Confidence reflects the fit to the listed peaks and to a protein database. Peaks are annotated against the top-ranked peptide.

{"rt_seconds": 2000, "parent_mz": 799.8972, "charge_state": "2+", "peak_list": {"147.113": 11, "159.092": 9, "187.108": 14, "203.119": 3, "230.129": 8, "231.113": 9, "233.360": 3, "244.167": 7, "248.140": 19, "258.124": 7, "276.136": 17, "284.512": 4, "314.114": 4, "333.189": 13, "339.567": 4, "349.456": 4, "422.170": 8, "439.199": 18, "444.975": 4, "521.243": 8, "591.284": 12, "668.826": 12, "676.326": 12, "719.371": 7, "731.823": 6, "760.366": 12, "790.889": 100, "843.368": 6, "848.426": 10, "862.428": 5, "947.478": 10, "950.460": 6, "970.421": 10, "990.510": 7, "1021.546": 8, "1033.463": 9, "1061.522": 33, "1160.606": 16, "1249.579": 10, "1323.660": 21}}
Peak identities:
147.113,y1
159.092,imm W
248.140,a2
258.124,b2-H2O
276.136,b2
333.189,y2
422.170,b3-NH3
439.199,b3
521.243,b4-NH3
591.284,y4
719.371,y5
790.889,parent-H2O++
848.426,y6
947.478,y7
990.510,b8-H2O
1061.522,y8
1160.606,y9
1249.579,b10-NH3
1323.660,y10
Peptide call: QFYVNVEKEEWK [99%]
Calculated monoisotopic mass: 1597.7777 Da | Precursor error: +1.4 ppm | Explained intensity: 69% | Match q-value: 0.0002 | Stretches of unproven order: Q1-F2

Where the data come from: Sample species: Arabidopsis thaliana. For digestion, trypsin was used.